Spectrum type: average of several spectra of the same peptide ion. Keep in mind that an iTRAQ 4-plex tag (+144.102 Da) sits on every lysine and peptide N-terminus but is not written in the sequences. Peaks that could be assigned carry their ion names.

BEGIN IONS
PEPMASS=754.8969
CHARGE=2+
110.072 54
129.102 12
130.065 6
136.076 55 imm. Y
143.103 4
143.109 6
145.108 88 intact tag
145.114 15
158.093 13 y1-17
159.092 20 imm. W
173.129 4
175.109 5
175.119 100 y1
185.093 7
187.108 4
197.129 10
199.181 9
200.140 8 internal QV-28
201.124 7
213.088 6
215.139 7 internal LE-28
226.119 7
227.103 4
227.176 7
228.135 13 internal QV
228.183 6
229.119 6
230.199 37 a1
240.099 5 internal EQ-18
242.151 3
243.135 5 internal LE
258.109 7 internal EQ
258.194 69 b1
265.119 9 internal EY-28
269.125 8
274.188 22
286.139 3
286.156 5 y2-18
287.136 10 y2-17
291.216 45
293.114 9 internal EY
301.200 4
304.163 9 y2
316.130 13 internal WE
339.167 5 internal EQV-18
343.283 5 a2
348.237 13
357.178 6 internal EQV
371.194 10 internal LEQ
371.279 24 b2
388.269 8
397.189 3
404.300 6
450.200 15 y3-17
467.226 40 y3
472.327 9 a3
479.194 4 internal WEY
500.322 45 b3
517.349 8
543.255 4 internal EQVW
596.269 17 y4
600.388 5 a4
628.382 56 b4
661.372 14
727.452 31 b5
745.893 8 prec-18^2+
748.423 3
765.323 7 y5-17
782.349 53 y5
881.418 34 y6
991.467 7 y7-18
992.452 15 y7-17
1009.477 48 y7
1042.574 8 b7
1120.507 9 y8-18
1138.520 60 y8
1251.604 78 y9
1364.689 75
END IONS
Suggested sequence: LLEQVWEYER, 0.99
Share of listed intensity explained: 73%

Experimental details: The sample analysed here came from Plasmodium falciparum. Peptide fragmentation: HCD.